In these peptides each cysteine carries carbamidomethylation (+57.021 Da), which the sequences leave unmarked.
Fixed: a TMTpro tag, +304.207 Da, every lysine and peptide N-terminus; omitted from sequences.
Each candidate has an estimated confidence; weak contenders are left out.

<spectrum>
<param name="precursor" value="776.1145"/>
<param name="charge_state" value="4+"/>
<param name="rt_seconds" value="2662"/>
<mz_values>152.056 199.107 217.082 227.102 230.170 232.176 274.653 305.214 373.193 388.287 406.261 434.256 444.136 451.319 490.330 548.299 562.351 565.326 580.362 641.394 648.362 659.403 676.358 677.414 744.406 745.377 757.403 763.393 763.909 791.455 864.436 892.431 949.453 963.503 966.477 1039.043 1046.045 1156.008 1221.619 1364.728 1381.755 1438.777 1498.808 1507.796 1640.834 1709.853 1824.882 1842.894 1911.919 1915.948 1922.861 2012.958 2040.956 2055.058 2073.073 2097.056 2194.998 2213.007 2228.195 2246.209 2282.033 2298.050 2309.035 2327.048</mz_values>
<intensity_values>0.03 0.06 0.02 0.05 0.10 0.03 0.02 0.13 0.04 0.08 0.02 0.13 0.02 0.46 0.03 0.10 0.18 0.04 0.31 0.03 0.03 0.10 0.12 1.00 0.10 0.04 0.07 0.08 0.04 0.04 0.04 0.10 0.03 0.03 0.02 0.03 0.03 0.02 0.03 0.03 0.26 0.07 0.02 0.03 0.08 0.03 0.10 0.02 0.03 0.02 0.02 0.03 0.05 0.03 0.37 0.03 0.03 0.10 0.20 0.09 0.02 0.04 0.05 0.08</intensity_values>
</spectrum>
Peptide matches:
#1 ENQSEGKGSDSDS[Phospho]EGDNPEK 0.65
#2 ENQSEGKGSDS[Phospho]DSEGDNPEK 0.25
#3 ENQSEGKGS[Phospho]DSDSEGDNPEK 0.05
Taxon: Mus musculus
Measured neutral mass: 3100.429 Da
Labelled peaks (top candidate): 677.414 is y3, 451.319 is y1, 580.362 is y2, 1381.755 is b7, 562.351 is y2-H2O, 305.214 is intact tag, 434.256 is b1, 676.358 is b3, 892.431 is b5, 548.299 is b2, 1824.882 is b12-H2O, 659.403 is y3-H2O, 2213.007 is b16-H3PO4, 2327.048 is b17-H3PO4, 763.393 is b4, 1640.834 is b10, 1438.777 is b8, 199.107 is int(PE-CO), 227.102 is int(PE), 2040.956 is b14-H3PO4, 745.377 is b4-H2O, 864.436 is b11²⁺, 791.455 is y4, 1709.853 is b11-H2O, 648.362 is a3, 1364.728 is b7-NH3, 1911.919 is b13-H3PO4, 963.503 is y6, 490.330 is int(GK), 1507.796 is b9-H2O, 949.453 is b6, 1842.894 is b12, 406.261 is a1, 217.082 is int(SE)

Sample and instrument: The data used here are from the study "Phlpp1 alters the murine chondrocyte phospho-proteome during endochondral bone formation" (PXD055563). Species of origin: Mus musculus. The sample: material: chondrocytes; extract: phosphopeptide enriched (Fe-NTA); fraction: 08. The sample was digested using trypsin. Acquired on Orbitrap Fusion Lumos.